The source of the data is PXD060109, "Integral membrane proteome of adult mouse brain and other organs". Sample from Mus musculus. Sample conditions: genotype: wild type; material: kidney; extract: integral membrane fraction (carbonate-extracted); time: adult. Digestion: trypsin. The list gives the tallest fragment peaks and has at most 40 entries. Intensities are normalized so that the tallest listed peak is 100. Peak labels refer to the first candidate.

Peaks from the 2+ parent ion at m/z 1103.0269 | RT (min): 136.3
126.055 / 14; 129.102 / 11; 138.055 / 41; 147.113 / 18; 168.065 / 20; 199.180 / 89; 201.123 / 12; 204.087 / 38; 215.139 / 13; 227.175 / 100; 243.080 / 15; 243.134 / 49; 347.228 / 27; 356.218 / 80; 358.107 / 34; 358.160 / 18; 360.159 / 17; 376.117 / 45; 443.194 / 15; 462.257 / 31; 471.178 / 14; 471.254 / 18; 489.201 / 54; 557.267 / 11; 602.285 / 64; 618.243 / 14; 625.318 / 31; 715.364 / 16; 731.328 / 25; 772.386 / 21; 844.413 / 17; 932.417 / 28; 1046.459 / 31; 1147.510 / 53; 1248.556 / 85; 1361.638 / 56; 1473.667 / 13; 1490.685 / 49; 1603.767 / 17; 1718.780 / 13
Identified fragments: y1 = 147.113; y3 = 347.228; y4 = 462.257; y5 = 625.318; y6 = 772.386; y7 = 932.417; y8 = 1046.459; y9 = 1147.510; y10 = 1248.556; y11 = 1361.638; y12 = 1490.685; y13 = 1603.767; y14 = 1718.780; b2 = 227.175; b3 = 356.218; b5 = 602.285; b6 = 715.364; b7 = 844.413; y1-H2O = 129.102; y12-NH3 = 1473.667; a2 = 199.180; int SL = 201.123; int LT = 215.139; int LE = 243.134; int EMD-H2O = 358.107; int DIE = 358.160; int MDI = 360.159; int EMD = 376.117; int LEMD = 489.201
Proposed sequence: ILEMDIELTTNC(cam)FYDSLK
Estimated confidence: 99%
Other possibilities: none close
PTMs: carbamidomethylation on C12
Calculated monoisotopic mass: 2204.0381 Da
Share of listed intensity explained: 83%
Cleavages seen: 15 of 17
From protein: Cubilin (Cubn, Q9JLB4)
Location: 1894-1911
Stretches of unproven order: S16-L17